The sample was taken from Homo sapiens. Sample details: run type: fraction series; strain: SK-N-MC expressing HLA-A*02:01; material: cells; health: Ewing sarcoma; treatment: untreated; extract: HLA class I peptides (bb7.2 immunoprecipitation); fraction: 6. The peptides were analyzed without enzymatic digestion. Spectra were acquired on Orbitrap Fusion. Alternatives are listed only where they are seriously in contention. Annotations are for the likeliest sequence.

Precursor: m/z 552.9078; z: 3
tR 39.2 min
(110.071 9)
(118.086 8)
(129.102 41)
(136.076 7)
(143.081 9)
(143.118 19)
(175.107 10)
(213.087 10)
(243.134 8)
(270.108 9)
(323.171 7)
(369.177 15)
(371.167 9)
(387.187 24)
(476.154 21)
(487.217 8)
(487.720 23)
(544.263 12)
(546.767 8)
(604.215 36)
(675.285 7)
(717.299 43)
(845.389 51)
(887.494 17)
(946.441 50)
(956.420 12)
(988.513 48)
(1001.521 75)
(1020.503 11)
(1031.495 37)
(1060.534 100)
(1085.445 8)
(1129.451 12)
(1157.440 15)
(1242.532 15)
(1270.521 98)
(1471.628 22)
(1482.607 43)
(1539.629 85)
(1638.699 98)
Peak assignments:
118.086,y1
175.107,y2
387.187,y4
1471.628,y13
1157.440,b10
1270.521,b11
1482.607,b13
1539.629,b14
369.177,y4-H2O
675.285,b12-H2O++
1129.451,a10
1242.532,a11
270.108,int(PDG)
110.071,H immonium
136.076,Y immonium
Peptide: GQM[Oxidation]SNGEHHYIPDGV, probability 0.90
Mods: oxidation on M3
Molecular formula: C69H101N21O25S
Theoretical neutral mass: 1655.6998 Da
Explained intensity: 33%
Bonds covered: 5 of 14
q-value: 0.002
Protein's organism: Homo sapiens